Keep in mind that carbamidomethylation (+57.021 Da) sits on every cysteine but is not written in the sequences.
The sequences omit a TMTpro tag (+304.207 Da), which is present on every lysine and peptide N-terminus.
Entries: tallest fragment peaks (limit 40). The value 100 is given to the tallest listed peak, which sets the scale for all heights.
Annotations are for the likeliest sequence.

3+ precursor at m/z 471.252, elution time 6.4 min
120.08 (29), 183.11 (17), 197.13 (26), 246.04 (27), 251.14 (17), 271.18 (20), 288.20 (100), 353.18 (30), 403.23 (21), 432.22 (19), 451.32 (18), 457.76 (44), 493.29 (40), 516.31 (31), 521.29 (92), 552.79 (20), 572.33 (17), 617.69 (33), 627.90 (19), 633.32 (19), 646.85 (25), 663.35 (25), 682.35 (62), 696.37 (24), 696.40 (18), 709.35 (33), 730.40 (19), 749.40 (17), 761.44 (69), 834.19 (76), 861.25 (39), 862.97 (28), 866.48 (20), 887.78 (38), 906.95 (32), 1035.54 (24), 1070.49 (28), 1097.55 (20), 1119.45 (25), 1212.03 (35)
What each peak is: 288.20 y2 +IR, 403.23 y3 +D, 516.31 y4 +L, 663.35 y5 +M(+15.99), 521.29 b2 +SE, 749.40 b4 +LD, 271.18 y2-NH3, 493.29 a2
Possible sequences:
1. SELDM(+15.99)LDIR: 99%
Mods: oxidation on M5; Bonds covered: 5 of 8; Taxon: Homo sapiens

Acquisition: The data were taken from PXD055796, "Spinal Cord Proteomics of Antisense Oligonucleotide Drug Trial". Sample source (organism): Homo sapiens. The proteins had been digested by trypsin. Instrument = Orbitrap Astral; fragmentation = HCD.